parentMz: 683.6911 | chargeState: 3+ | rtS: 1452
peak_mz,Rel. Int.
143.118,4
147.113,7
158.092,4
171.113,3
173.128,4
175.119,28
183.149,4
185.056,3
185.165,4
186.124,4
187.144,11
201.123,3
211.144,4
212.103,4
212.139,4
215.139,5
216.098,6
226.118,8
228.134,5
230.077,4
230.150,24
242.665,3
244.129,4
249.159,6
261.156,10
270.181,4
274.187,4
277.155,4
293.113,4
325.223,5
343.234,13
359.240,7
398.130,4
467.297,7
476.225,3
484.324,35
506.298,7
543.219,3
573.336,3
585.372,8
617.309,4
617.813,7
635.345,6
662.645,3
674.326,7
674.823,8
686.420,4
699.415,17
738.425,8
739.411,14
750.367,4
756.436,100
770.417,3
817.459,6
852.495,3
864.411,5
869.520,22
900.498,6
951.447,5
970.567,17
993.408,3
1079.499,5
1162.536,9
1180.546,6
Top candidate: TKIYEDNSQTIGNTPLVR (0.99)
Modified residues: none
Chemical formula: C88H145N25O31
Calculated mass: 2048.0538 Da
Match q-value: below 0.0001
Source protein: Cysteine synthase (cysK, B6EJQ9)
Interpreted peaks: 175.119 is y1, 274.187 is y2, 484.324 is y4, 242.665 is y4 2+, 585.372 is y5, 699.415 is y6, 756.436 is y7, 869.520 is y8, 970.567 is y9, 230.150 is b2, 343.234 is b3, 506.298 is b4, 635.345 is b5, 750.367 is b6, 864.411 is b7, 951.447 is b8, 476.225 is b8 2+, 1079.499 is b9, 1180.546 is b10, 158.092 is y1-NH3, 467.297 is y4-NH3, 738.425 is y7-H2O, 739.411 is y7-NH3, 852.495 is y8-NH3, 212.139 is b2-H2O, 325.223 is b3-H2O, 1162.536 is b10-H2O, 143.118 is int. IG-CO, 171.113 is int. IG, 183.149 is int. PL-CO, 187.144 is int. TI-CO, 211.144 is int. PL, 215.139 is int. TI, 216.098 is int. SQ, 230.077 is int. DN, 249.159 is int. IY-CO, 277.155 is int. IY, 293.113 is int. YE

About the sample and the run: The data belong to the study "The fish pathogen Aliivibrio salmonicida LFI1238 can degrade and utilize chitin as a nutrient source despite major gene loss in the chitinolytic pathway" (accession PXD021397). Sampled organism(s): Aliivibrio salmonicida LFI1238. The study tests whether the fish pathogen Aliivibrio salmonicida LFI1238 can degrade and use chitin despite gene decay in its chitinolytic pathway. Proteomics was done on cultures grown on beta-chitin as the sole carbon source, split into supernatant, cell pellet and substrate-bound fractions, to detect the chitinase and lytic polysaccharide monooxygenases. Sample details: strain: LFI1238; medium: minimal medium with 1% beta-chitin as sole carbon source; time: mid-exponential phase. Proteins were digested with trypsin. Fragment spectra were generated by HCD and measured on Q Exactive.